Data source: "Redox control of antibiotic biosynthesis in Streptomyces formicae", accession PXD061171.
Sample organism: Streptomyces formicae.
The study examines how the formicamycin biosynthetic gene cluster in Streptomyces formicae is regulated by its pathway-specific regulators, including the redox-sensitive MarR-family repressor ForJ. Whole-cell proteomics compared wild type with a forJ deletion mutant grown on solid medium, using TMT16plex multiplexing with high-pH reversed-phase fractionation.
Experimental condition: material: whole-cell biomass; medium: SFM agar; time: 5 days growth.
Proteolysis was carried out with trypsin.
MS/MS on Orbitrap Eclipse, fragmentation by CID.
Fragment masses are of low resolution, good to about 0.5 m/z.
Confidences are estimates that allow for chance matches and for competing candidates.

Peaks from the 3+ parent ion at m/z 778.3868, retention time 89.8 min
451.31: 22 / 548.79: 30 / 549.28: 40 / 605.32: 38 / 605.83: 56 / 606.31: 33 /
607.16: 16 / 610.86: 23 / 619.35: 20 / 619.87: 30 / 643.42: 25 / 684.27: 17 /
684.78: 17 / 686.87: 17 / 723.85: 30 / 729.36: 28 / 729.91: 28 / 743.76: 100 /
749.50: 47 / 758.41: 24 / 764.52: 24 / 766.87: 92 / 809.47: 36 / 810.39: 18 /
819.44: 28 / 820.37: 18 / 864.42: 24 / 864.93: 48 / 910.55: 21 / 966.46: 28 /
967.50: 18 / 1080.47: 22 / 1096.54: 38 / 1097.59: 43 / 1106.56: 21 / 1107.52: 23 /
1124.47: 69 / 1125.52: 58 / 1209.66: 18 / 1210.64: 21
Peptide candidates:
1. [TMTpro]-LDFETN[Deamidated]ALGTFNVC[Carbamidomethyl]EAAR	85%
Mods: a TMTpro tag on the N-terminus, deamidation on N6 and carbamidomethylation on C14
Monoisotopic mass: 2332.1330 Da
Mass error: +2.4 ppm
Backbone bonds with an ion: 8 of 17
Protein match: UDP-glucose 4-epimerase (KY5_0698, A0A291Q2K6)
Residues: 104-121
Measured neutral mass: 2332.139 Da
Peak assignments: 548.79 (b7²⁺), 606.31 (y5), 607.16 (y5 isotope), 619.35 (y11²⁺), 684.78 (b10²⁺), 809.47 (b4), 810.39 (b4 isotope), 819.44 (y7), 820.37 (y7 isotope), 864.93 (b13²⁺), 910.55 (b5), 966.46 (y8), 967.50 (y8 isotope), 1080.47 (b17²⁺), 1096.54 (b7), 1106.56 (y10-H2O), 1107.52 (y10-NH3), 1124.47 (y10), 1125.52 (y10 isotope), 1209.66 (b8)